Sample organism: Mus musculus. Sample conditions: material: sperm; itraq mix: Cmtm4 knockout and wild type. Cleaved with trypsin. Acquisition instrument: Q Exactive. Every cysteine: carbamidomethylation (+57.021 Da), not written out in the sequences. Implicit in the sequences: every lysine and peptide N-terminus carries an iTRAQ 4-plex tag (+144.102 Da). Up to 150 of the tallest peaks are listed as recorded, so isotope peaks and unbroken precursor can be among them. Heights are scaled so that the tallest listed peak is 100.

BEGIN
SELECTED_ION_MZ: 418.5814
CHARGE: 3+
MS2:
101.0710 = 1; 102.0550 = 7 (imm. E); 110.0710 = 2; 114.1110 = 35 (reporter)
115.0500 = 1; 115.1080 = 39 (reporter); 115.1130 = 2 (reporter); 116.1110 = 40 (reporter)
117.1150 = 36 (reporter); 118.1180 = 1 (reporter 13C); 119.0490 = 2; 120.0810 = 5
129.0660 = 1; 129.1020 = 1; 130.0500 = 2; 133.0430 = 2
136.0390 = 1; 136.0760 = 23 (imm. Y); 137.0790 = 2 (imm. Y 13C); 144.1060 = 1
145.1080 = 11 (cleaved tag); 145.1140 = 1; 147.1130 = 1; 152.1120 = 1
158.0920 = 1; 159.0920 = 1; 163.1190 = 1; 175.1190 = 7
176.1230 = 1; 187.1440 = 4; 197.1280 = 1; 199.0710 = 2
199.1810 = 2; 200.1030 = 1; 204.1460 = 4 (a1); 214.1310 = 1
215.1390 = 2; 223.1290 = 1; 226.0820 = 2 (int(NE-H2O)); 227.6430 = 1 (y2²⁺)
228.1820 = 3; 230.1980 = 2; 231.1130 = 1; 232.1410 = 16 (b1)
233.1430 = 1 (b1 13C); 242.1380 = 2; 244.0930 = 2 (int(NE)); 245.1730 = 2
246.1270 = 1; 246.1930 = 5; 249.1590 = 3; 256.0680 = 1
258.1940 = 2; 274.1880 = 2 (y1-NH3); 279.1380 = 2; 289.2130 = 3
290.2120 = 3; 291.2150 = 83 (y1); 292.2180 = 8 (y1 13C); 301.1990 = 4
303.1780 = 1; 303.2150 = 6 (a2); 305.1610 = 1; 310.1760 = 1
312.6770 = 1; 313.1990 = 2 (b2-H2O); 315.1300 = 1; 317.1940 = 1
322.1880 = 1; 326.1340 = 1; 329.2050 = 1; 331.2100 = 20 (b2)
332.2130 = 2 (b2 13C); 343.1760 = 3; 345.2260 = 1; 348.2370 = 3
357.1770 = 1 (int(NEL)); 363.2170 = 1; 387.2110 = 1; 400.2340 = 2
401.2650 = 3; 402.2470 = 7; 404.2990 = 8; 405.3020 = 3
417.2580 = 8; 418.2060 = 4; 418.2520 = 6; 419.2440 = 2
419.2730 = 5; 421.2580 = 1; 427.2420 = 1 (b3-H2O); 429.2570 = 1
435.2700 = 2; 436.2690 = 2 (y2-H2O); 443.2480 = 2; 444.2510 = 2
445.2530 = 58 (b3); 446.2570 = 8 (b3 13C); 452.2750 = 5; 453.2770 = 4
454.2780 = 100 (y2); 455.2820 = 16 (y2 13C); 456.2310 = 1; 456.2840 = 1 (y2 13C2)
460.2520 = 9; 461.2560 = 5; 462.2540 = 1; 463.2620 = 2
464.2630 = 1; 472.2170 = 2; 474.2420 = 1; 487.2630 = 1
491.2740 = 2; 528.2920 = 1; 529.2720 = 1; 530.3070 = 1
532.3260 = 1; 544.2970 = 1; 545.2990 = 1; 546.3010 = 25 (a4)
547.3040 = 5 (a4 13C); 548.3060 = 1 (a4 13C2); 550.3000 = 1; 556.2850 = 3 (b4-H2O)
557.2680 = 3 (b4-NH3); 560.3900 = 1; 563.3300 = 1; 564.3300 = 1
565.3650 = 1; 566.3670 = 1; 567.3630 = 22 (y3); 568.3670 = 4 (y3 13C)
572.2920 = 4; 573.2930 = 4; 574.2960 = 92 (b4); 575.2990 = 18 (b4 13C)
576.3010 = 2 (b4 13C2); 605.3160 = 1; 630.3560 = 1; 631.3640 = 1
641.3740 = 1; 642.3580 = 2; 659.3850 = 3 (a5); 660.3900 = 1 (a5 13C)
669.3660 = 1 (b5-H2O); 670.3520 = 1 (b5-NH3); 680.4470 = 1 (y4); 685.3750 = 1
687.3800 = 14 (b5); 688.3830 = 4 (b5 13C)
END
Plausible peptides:
1. SVNELIYK	0.99
Modifications: only the fixed ones
Chemical formula: C52[13C]6H96N12[15N]2O16
Monoisotopic mass: 1252.7271 Da
Mass error: -3.7 ppm
Share of listed intensity explained: 77%
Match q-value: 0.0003
Protein match: Large ribosomal subunit protein uL30 (Rpl7, P14148)
Taxon: Mus musculus
Observed mass: 1252.722 Da